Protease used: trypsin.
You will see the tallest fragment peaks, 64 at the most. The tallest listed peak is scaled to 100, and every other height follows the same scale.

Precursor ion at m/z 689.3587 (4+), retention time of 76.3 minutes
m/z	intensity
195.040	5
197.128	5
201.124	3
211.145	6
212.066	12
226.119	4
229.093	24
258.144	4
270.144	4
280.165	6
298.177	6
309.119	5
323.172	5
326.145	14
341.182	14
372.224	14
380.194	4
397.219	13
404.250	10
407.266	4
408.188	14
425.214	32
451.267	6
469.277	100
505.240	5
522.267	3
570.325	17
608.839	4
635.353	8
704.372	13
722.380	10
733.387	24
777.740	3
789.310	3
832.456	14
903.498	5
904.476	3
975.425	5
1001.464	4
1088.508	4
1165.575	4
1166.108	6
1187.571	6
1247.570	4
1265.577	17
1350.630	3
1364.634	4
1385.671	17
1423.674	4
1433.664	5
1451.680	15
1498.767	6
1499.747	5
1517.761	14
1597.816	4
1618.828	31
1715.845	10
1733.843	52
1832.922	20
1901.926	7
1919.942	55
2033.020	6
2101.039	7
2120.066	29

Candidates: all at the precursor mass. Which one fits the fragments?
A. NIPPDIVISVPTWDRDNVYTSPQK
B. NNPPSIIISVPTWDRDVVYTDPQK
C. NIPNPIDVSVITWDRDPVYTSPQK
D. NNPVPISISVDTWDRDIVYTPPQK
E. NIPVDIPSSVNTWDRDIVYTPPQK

D

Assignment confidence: confident
Ions assigned:
469.277	y4+
1919.942	y16+
1733.843	y14+
425.214	b4+
1618.828	y13+
2120.066	y18+
733.387	y6+
229.093	b2+
1832.922	y15+
570.325	y5+
832.456	y7+
1517.761	y12+
326.145	b3+
372.224	y3+
408.188	b4-NH3+
397.219	a4+
704.372	b7-H2O+
212.066	b2-NH3+
722.380	b7+
1715.845	y14-H2O+
635.353	b6+
1901.926	y16-H2O+
2033.020	y17+
280.165	internal-PIS-H2O
451.267	y4-H2O+
211.145	internal-PI
298.177	internal-PIS
505.240	b5-NH3+
197.128	internal-PV
309.119	b3-NH3+
323.172	internal-PPQ
1499.747	y12-H2O+
258.144	y2-NH3+
226.119	internal-PQ
608.839	y10++
407.266	internal-PVPI
522.267	b5+
201.124	internal-IS